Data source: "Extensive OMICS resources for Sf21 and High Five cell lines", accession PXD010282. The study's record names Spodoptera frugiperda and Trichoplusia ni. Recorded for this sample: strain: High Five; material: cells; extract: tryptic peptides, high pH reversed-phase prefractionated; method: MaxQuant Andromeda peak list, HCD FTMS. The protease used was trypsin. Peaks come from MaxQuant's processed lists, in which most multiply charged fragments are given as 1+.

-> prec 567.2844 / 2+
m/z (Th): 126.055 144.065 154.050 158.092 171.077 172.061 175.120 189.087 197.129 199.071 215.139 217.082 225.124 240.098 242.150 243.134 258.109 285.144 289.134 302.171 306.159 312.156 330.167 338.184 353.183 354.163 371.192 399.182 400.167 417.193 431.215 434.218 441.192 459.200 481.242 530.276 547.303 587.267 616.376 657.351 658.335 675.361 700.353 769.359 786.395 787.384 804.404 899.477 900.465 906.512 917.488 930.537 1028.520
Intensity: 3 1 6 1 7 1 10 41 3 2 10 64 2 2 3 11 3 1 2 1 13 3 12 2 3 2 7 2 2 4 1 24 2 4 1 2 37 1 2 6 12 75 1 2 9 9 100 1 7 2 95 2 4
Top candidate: SELEQLQMR (secure, 99%)
Mods: none | Monoisotopic mass: 1132.5547 Da | Cleavages seen: 7 of 8 | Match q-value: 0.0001 | Precursor neutral mass: 1132.554 Da
Fragment matches:
- y6, 804.404
- y7, 917.488
- y5, 675.361
- b2, 217.082
- a2, 189.087
- y4, 547.303
- y3, 434.218
- y2, 306.159
- b3, 330.167
- y5-NH3, 658.335
- internal-EL, 243.134
- internal-EL-CO, 215.139
- y1, 175.120
- y6-NH3, 787.384
- y6-H2O, 786.395
- y7-NH3, 900.465
- internal-LEQ, 371.192
- y8-H2O, 1028.520
- y3-NH3, 417.193
- internal-LEQ-H2O, 353.183
- b3-H2O, 312.156
- internal-QL, 242.150
- internal-EQ, 258.109
- internal-EL-H2O, 225.124
- internal-EQ-H2O, 240.098
- y2-NH3, 289.134
- y4-NH3, 530.276
- y5++, 338.184
- b2-H2O, 199.071
- y7-H2O, 899.477
- a3, 302.171
- b5, 587.267
- y1-NH3, 158.092
- b6, 700.353